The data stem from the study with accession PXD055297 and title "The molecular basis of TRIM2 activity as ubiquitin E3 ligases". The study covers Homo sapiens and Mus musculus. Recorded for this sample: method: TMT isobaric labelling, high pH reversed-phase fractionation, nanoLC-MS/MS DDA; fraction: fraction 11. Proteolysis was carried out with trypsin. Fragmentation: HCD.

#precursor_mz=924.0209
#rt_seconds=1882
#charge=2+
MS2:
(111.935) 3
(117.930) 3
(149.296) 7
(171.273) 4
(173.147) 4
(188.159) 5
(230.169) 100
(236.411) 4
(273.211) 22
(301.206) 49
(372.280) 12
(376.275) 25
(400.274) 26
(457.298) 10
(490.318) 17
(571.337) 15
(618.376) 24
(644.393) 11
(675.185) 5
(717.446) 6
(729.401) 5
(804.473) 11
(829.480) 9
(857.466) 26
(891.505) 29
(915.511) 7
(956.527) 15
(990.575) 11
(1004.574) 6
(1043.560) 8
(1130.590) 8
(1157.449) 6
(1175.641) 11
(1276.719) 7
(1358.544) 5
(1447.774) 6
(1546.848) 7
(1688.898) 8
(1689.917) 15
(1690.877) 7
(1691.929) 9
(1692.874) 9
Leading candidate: [TMT6plex]-AVGNTGQVSSVQNK[TMT6plex]
Estimated confidence: secure, 99%
Modifications: a TMT 6/10/11-plex tag on the N-terminus and a TMT 6/10/11-plex tag on K14 | Formula: C72[13C]8H137N21[15N]2O26 | Theoretical neutral mass: 1846.0314 Da | Precursor error: -2.3 ppm | Explained intensity: 79% | Backbone bonds with an ion: 13 of 13
Marked peaks: 230.17 = intact tag; 273.21 = a1; 301.21 = b1; 372.28 = a2; 376.28 = y1; 400.27 = b2; 457.30 = b3; 490.32 = y2; 571.34 = b4; 618.38 = y3; 717.45 = y4; 729.40 = b6; 804.47 = y5; 857.47 = b7; 891.51 = y6; 915.51 = parent-NH3(2+); 956.53 = b8; 990.58 = y7; 1043.56 = b9; 1130.59 = b10; 1175.64 = y9; 1276.72 = y10; 1447.77 = y12; 1546.85 = y13